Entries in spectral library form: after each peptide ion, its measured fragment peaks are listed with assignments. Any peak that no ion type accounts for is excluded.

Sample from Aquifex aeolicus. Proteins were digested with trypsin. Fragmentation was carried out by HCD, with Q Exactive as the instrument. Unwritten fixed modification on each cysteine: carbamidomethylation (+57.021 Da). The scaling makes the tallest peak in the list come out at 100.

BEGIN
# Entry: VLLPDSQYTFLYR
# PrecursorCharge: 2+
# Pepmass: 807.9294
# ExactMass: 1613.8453
175.1190; 6 [y1] / 183.1488; 2 [internal LP-28] / 185.0922; 6 [internal PD-28] / 185.1648; 34 [a2] / 198.0870; 1 [internal SQ-18] /
211.1433; 2 [internal LP] / 213.0870; 11 [internal PD] / 213.1596; 68 [b2] / 216.0982; 1 [internal SQ] / 300.1180; 4 [internal PDS] /
326.1716; 2 [internal LPD] / 326.2434; 5 [b3] / 338.1824; 5 [y2] / 428.1775; 5 [internal PDSQ] / 451.2663; 4 [y3] /
591.2383; 3 [internal PDSQY] / 598.3342; 7 [y4] / 636.3052; 9 [y10-18(2+)] / 645.3114; 44 [y10(2+)] / 692.2872; 1 [internal PDSQYT] /
693.3448; 1 [y11-17(2+)] / 699.3818; 13 [y5] / 701.8536; 14 [y11(2+)] / 862.4442; 19 [y6] / 973.4832; 1 [y7-17] /
990.4995; 7 [y7] / 1060.5092; 1 [y8-17] / 1077.5349; 27 [y8] / 1175.5442; 2 [y9-17] / 1192.5614; 20 [y9] /
1271.6025; 2 [y10-18] / 1272.5990; 3 [y10-17] / 1289.6152; 100 [y10] / 1402.6979; 10 [y11]
END
Reliability: high, 99%